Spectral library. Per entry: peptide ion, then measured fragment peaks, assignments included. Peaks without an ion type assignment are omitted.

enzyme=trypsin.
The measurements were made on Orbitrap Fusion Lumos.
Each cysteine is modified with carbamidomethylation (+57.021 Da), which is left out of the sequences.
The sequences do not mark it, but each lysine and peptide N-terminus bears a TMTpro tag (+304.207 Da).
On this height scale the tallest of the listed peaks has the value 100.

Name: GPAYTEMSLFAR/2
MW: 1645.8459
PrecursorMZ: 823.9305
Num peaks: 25
175.119 38 y1
246.155 11 y2
305.214 21 whole tag
334.238 13 a1
362.235 67 b1
376.197 11 y3-NH3
393.224 13 y3
502.330 19 a3
506.306 11 y4
530.325 30 b3
593.339 27 y5
665.397 10 a4
693.390 41 b4
724.379 58 y6
794.435 24 b5
814.921 20 p-H2O 2+
853.422 18 y7
923.478 47 b6
954.465 37 y8
1054.511 14 b7
1117.533 31 y9
1123.541 32 b8-H2O
1141.548 33 b8
1188.567 10 y10
1285.624 100 y11
Confidence in the match: almost certain

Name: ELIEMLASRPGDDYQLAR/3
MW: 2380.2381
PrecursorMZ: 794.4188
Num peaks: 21
175.118 40 y1
305.214 20 whole tag
434.255 38 b1
547.339 21 b2
650.359 100 y5
660.426 23 b3
674.384 17 b9 2+
674.883 20 b9 2+ isotope
765.387 67 y6
789.466 49 b4
796.895 37 y14 2+
808.933 27 b12 2+
809.434 33 b12 2+ isotope
866.447 36 b13 2+
866.948 54 b13 2+ isotope
920.501 24 b5
974.495 12 y17 2+
1012.006 16 b15 2+
1012.507 31 b15 2+ isotope
1034.485 78 y9
1575.752 13 y14-NH3
Confidence in the match: almost certain

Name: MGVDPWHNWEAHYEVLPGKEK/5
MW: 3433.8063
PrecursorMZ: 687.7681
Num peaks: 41
110.071 23 Imm-H
136.076 6 Imm-Y
252.109 3 int HN
256.144 3 int PW-CO
268.165 2 int LPG
284.139 3 int PW
293.112 5 int YE
301.129 3 int NW
305.214 4 whole tag
389.584 14 y5 3+
392.181 5 int YEV
421.198 2 int PWH
430.171 2 int NWE
436.254 5 b1
451.320 9 y1
493.276 6 b2
535.346 12 y4 2+
583.872 100 y5 2+
588.945 10 b12 3+
592.345 6 b3
621.306 8 b8 2+
640.415 18 y6 2+
689.947 8 y7 2+
707.371 59 b4
754.470 8 y8 2+
770.089 4 y14 3+
778.868 8 b10 2+
779.368 9 b10 2+ isotope
814.385 20 b11 2+
814.887 27 b11 2+ isotope
815.778 4 y15 3+
816.110 8 y15 3+ isotope
836.000 6 y9 2+
836.501 9 y9 2+ isotope
882.915 5 b12 2+
883.414 8 b12 2+ isotope
962.505 3 a6
990.502 8 b6
1028.967 3 b14 2+
1029.464 5 b14 2+ isotope
1166.736 5 y5
Confidence in the match: almost certain

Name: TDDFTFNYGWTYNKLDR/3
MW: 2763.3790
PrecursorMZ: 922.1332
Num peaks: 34
175.118 68 y1
290.146 17 y2
305.215 22 whole tag
403.229 12 y3
406.262 22 b1
521.287 49 b2
607.345 13 y7 2+
636.315 100 b3
728.900 16 y9 2+
783.386 51 b4
810.428 19 y10 2+
866.422 22 b5-H2O
867.444 12 y11 2+
884.432 59 b5
916.451 36 p-NH3 3+
932.549 13 y5-NH3
949.575 25 y5
1031.503 25 b6
1065.041 20 y14 2+
1112.625 21 y6
1145.545 36 b7
1180.069 10 y16 2+
1213.689 42 y7
1295.632 29 b16 2+
1365.623 19 b9
1399.769 25 y8
1456.783 51 y9
1457.788 52 y9 isotope
1602.819 12 y10-NH3
1619.843 27 y10
1733.891 25 y11
1734.894 30 y11 isotope
1880.981 10 y12
1981.984 12 y13
Confidence in the match: almost certain

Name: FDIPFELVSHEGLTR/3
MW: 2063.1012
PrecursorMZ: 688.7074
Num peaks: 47
110.071 4 Imm-H
175.119 4 y1
215.139 1 int LT
217.133 8 int PF-CO
225.098 4 int SH
245.128 9 int PF
259.139 2 y2-NH3
267.108 2 int HE
276.167 1 y2
277.118 2 int FE
354.140 3 int SHE
356.690 8 y6 2+
374.170 23 int PFE
391.201 2 y7-H2O 2+
400.206 9 y7 2+
411.161 2 int SHEG
446.271 19 y4
449.740 3 y8 2+
452.282 6 b1
487.254 5 int IPFE
506.283 2 y9 2+
557.305 2 y5-H2O
567.309 67 b2
575.313 17 y5
652.398 7 a3
680.393 100 b3
692.864 3 y12 2+
695.345 2 y6-NH3
712.372 18 y6
777.445 1 b4
781.391 2 y7-H2O
782.382 2 y7-NH3
799.404 51 y7
838.439 1 b12 2+
880.460 1 y8-H2O
896.514 2 a5
898.472 27 y8
924.513 9 b5
1011.557 14 y9
1025.561 2 a6
1053.555 19 b6
1122.587 2 y10-H2O
1140.600 11 y10
1166.637 4 b7
1287.670 7 y11
1384.719 10 y12
1385.721 11 y12 isotope
Confidence in the match: almost certain